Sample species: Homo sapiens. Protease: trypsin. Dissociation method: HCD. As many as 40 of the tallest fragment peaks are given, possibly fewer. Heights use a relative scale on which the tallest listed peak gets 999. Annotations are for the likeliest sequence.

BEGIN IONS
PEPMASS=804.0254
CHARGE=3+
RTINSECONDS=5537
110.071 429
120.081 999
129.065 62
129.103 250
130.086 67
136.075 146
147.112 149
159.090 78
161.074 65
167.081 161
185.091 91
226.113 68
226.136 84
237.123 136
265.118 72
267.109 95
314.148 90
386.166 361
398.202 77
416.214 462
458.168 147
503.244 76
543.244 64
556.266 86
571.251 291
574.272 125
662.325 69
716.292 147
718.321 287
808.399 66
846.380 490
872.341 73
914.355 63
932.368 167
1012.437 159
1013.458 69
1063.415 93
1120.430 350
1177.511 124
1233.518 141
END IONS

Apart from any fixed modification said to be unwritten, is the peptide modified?
Yes, modified as follows: carbamidomethylation on C1 and carbamidomethylation on C16.

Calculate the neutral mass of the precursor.
Computed: 2409.054 Da. Method: (m/z − 1.00728) × 3.

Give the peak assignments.
y(3) (386.166) | y(5) (556.266) | y(6) (716.292) | y(8) (932.368) | y(9) (1063.415) | y(10) (1120.430) | y(11) (1233.518) | b(4) (458.168) | b(5) (571.251) | b(6) (718.321) | b(7) (846.380) | b(10) (1177.511) | y(8)-H2O (914.355) | b(9)-H2O (1012.437) | internal PS-H2O (167.081) | internal PS (185.091) | internal HE (267.109) | imm H (110.071) | imm F (120.081)

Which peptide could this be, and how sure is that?
C[Carbamidomethyl]PEALFQPSFLGMESC[Carbamidomethyl]GIHET (prob. 0.99)

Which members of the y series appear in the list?
y3, y5, y6, y8, y9, y10 and y11.

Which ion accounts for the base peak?
The peak at m/z 120.081 is imm F: the immonium ion of phenylalanine.

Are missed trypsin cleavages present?
Count: 0.

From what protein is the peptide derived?
Actin, cytoplasmic 2 (ACTG1, P63261), residues 257 to 277; it is shared, with other genes numbering 1.